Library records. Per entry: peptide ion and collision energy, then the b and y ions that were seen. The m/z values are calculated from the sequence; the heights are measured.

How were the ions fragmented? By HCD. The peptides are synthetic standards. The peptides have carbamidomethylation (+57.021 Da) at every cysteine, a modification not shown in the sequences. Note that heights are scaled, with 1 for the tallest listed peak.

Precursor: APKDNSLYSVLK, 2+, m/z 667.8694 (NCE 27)
147.113  0.151 y1
169.097  0.142 b2
260.197  0.183 y2
297.192  0.080 b3
359.265  0.034 y3
363.693  0.002 b7²⁺
412.219  0.067 b4
445.224  0.009 b8²⁺
446.297  0.086 y4
488.740  0.023 b9²⁺
526.262  0.027 b5
538.275  0.017 b10²⁺
583.824  0.657 y10²⁺
594.817  0.009 b11²⁺
609.361  0.069 y5
613.294  0.018 b6
632.351  1.000 y11²⁺
722.445  0.036 y6
726.378  0.030 b7
809.477  0.053 y7
889.441  0.045 b8
923.520  0.092 y8
976.473  0.035 b9
1038.547  0.262 y9
1075.542  0.093 b10
1166.642  0.170 y10
1188.626  0.067 b11
1263.694  0.010 y11

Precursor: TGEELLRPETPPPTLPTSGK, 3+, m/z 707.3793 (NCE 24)
147.113  0.004 y1
159.076  0.087 b2
204.134  0.005 y2
288.119  0.092 b3
291.166  0.004 y3
301.679  0.002 y6²⁺
400.219  0.030 b7²⁺
400.729  0.030 y8²⁺
417.162  0.071 b4
448.745  0.002 b8²⁺
449.256  0.155 y9²⁺
489.267  0.073 y5
497.782  1.000 y10²⁺
513.267  0.016 b9²⁺
530.246  0.063 b5
548.306  0.032 y11²⁺
563.791  0.101 b10²⁺
602.351  0.014 y6
612.317  0.080 b11²⁺
612.827  0.044 y12²⁺
643.330  0.033 b6
660.843  0.062 b12²⁺
661.354  0.093 y13²⁺
703.398  0.020 y7
709.370  0.004 b13²⁺
739.404  0.162 y14²⁺
759.894  0.002 b14²⁺
795.946  0.292 y15²⁺
799.431  0.100 b7
800.451  0.249 y8
816.436  0.007 b15²⁺
852.488  0.164 y16²⁺
896.484  0.004 b8
897.504  0.264 y9
917.009  0.206 y17²⁺
981.531  0.079 y18²⁺
994.557  0.102 y10
1010.042  0.055 y19²⁺
1025.526  0.044 b9
1095.604  0.013 y11
1126.574  0.353 b10
1223.627  0.004 b11
1224.647  0.004 y12
1321.700  0.016 y13

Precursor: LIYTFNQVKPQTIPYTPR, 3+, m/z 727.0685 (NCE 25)
227.175  0.322 b2
272.172  0.018 y2
317.171  0.084 y5²⁺
373.219  0.010 y3
373.713  0.011 y6²⁺
390.239  0.059 b3
491.286  0.049 b4
536.283  0.013 y4
536.793  0.078 y9²⁺
600.840  0.113 y10²⁺
633.336  0.402 y5
638.355  0.013 b5
650.375  0.070 y11²⁺
714.404  0.057 y12²⁺
717.393  0.010 b12²⁺
746.420  0.018 y6
752.398  0.007 b6
771.425  0.240 y13²⁺
844.960  0.290 y14²⁺
847.467  0.036 y7
880.456  0.011 b7
895.483  0.379 y15²⁺
975.526  0.008 y8
977.015  1.000 y16²⁺
979.525  0.024 b8
1033.557  0.034 y17²⁺
1072.579  0.169 y9
1107.620  0.004 b9
1200.674  0.036 y10
1299.742  0.008 y11
1546.863  0.004 b13